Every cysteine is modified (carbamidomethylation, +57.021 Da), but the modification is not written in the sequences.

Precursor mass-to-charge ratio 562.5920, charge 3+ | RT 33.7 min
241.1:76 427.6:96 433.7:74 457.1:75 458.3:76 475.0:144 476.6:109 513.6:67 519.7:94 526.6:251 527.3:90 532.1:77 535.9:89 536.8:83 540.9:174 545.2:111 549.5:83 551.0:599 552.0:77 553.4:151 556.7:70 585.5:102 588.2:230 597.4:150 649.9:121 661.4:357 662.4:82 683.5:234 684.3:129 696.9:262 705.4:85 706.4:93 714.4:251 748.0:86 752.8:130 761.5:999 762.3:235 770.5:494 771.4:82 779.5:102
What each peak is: 588.2 = y5 | 585.5 = y9²⁺ | 649.9 = y10²⁺ +E | 433.7 = y10³⁺ | 714.4 = y11²⁺ +E | 519.7 = y12³⁺ +E | 770.5 = b12²⁺ | 457.1 = y4-H2O | 458.3 = y4-NH3 | 241.1 = b2-H2O | 540.9 = b8-H2O²⁺ | 597.4 = b9-H2O²⁺ | 661.4 = b10-H2O²⁺ | 696.9 = b11-H2O²⁺ | 761.5 = b12-H2O²⁺ | 556.7 = precursor-H2O³⁺
Call: EEEERCQHLQAEK
Chance of being right: 99%
Modified residues: only the fixed ones
Chemical formula: C67H108N22O27S
Share of listed intensity explained: 52%
Bonds covered: 6 of 12
Source protein: Myosin-9 (MYH9, Q258K2)
Location: 926-938
Precursor neutral mass: 1684.754 Da
Cleavage: one end was not made by the enzyme

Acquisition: Species: Canis lupus familiaris. The study asks how the exocyst subunit Exoc5, needed for ciliogenesis, affects the number and protein content of extracellular vesicles released by kidney tubule (MDCK) cells. Vesicles from control, Exoc5 knockdown and EXOC5 overexpressing MDCK cells, each in triplicate, were analysed by shotgun proteomics. EVs from conditioned medium isolated by differential ultracentrifugation (143,000 x g); reduced, alkylated, trypsin-digested with deoxycholate, Strata-X cleanup; nano-LC C18 5–50% acetonitrile gradient on Orbitrap Elite. Conditions of this sample: strain: MDCK; material: extracellular vesicles from conditioned medium; medium: MEM with 5% exosome-depleted FBS; extract: ultracentrifugation pellet, tryptic digest. Digest: trypsin. Instrument = LTQ Orbitrap Elite. Fragment tolerance: 0.5 m/z.